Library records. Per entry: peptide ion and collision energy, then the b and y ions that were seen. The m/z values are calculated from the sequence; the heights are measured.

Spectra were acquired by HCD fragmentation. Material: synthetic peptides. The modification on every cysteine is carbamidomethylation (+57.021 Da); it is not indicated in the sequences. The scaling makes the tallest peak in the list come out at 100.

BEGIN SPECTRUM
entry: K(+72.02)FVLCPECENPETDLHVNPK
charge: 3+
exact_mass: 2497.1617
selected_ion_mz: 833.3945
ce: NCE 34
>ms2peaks
1392.675 8 y12
1263.633 21 y11
1149.590 96 y10
1052.537 13 y9
923.495 28 y8
822.447 16 y7
707.420 21 y6
594.336 21 y5
575.299 23 y10²⁺
560.344 17 b4
457.277 18 y4
447.260 100 b3
358.208 39 y3
348.192 76 b2
297.672 4 y5²⁺
244.166 41 y2
147.113 20 y1
END SPECTRUM

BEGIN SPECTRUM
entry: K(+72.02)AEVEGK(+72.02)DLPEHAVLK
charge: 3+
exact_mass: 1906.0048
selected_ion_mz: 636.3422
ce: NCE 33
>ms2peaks
1407.748 6 y12
1278.705 14 y11
1221.684 5 y10
1021.568 29 y9
1001.479 16 b8
906.541 21 y8
853.952 6 y15²⁺
818.433 12 y14²⁺
793.457 100 y7
753.912 7 y13²⁺
739.362 7 b12²⁺
704.378 13 y12²⁺
696.404 8 y6
686.336 8 b6
639.856 12 y11²⁺
629.314 15 b5
611.346 4 y10²⁺
606.311 4 b10²⁺
567.361 15 y5
500.271 16 b4
453.774 5 y8²⁺
443.729 3 b7²⁺
430.302 11 y4
401.203 53 b3
397.232 29 y7²⁺
359.265 12 y3
272.160 30 b2
260.197 23 y2
147.113 37 y1
END SPECTRUM

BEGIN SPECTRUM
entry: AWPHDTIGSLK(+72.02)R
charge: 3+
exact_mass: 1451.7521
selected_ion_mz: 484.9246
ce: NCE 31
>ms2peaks
1098.590 1 y9
961.531 40 y8
878.416 3 b8
846.504 20 y7
821.394 3 b7
745.457 8 y6
708.310 22 b6
691.365 1 y11²⁺
632.373 100 y5
607.262 3 b5
598.325 60 y10²⁺
575.351 25 y4
549.799 57 y9²⁺
492.235 1 b4
488.319 27 y3
483.227 1 b9²⁺
439.711 3 b8²⁺
375.235 34 y2
373.232 4 y6²⁺
354.659 3 b6²⁺
316.690 1 y5²⁺
304.135 5 b5²⁺
288.179 5 y4²⁺
258.124 52 b2
244.663 8 y3²⁺
175.119 38 y1
END SPECTRUM

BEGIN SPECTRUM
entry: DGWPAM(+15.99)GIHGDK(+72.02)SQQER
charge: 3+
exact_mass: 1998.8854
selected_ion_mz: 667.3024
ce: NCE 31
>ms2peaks
1326.640 3 y11
1156.534 19 y9
1019.475 13 y8
962.454 10 y7
847.427 5 y6
844.366 2 b8
821.386 100 y14²⁺
772.860 18 y13²⁺
737.341 10 y12²⁺
677.298 2 b12²⁺
663.823 13 y11²⁺
647.311 4 y5
578.771 16 y9²⁺
560.279 4 y4
510.241 1 y8²⁺
432.220 3 y3
359.135 12 b3
304.162 1 y2
280.643 2 y4²⁺
175.119 20 y1
173.056 10 b2
END SPECTRUM